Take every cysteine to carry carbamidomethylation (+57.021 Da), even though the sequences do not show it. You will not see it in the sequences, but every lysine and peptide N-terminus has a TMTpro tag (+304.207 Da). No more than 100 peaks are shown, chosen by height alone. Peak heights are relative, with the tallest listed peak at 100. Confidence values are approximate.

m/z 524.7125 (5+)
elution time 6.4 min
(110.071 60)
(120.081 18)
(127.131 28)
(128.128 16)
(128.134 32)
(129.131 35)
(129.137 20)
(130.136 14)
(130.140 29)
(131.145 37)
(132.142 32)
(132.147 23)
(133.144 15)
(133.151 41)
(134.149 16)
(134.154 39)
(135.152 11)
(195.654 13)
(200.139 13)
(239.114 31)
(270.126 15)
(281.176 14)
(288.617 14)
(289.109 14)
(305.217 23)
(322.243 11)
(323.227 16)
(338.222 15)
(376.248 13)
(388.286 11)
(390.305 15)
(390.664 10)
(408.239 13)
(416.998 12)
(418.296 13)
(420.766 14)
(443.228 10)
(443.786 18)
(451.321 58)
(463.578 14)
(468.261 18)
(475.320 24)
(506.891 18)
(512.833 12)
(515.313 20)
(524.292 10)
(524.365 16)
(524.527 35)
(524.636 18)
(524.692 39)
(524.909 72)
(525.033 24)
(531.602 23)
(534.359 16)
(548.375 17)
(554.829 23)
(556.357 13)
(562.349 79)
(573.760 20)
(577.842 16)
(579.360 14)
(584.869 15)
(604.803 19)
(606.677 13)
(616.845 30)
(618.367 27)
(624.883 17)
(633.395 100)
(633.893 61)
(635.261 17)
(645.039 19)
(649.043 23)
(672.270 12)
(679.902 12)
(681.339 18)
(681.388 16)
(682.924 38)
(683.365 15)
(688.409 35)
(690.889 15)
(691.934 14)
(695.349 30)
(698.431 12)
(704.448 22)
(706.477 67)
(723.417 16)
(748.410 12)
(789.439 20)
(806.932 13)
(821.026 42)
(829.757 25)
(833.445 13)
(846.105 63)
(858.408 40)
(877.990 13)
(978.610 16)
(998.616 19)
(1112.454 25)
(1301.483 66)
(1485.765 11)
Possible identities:
1. IGSLDNITHVPGGGNKK - confident, 99%
Mods: only the fixed ones; Backbone bonds with an ion: 9 of 16; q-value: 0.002; Protein match: Microtubule-associated protein tau (MAPT, P10636); Protein positions: 671-687; Species: Homo sapiens; Precursor neutral mass: 2618.526 Da
Peak annotations:
633.395	y7^2+
562.349	b3
633.893	y7^2+ iso1
110.071	H immonium
451.321	y1
133.151	reporter
134.154	reporter
682.924	y8^2+
131.145	reporter
129.131	reporter
132.142	reporter
128.134	reporter
130.140	reporter
127.131	reporter
475.320	b2
649.043	y13^3+
305.217	cleaved tag
132.147	reporter
129.137	reporter
624.883	y7-NH3^2+
128.128	reporter
134.149	reporter
534.359	a3
390.305	a1
584.869	y6^2+
133.144	reporter
130.136	reporter
418.296	b1
556.357	y5^2+
135.152	reporter

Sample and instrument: Source species: Homo sapiens. Experimental condition: run type: fraction series; material: spinal cord tissue; extract: high-pH reversed-phase peptide fraction; fraction: 25. Enzyme used for proteolysis: trypsin. These are HCD spectra acquired on Orbitrap Astral.